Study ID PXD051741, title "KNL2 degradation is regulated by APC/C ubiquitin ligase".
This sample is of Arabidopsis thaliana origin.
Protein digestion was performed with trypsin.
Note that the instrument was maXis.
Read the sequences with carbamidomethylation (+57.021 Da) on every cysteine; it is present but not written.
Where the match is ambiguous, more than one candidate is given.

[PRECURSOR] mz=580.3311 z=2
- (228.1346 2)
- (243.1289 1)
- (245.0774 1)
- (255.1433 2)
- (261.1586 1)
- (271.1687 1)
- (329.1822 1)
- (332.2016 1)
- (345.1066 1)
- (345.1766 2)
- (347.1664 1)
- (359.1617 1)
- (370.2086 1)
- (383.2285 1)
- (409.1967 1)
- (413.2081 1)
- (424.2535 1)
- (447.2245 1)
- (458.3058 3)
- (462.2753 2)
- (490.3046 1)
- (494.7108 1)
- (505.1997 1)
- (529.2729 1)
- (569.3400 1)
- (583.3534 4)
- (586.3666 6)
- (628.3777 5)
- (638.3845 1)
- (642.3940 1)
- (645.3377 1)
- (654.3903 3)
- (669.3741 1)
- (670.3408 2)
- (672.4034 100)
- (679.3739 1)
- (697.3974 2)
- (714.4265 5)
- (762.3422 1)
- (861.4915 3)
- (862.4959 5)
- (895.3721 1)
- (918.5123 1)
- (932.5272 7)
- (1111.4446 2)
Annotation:
458.31  y4
586.37  y5 +Q
714.43  y6 +Q
861.49  y7 +F
932.53  y8 +A
228.13  b3 +AGV
569.34  y5-NH3
697.40  y6-NH3
Best match: AGVAFQQGLIR [secure, 99%]
Modified residues: none; Molecular formula: C52H86N16O14; Calculated mass: 1158.6509 Da; Share of listed intensity explained: 16%; Cleavages seen: 5 of 10; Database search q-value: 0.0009; Order taken from the database: A1-V3, G8-R11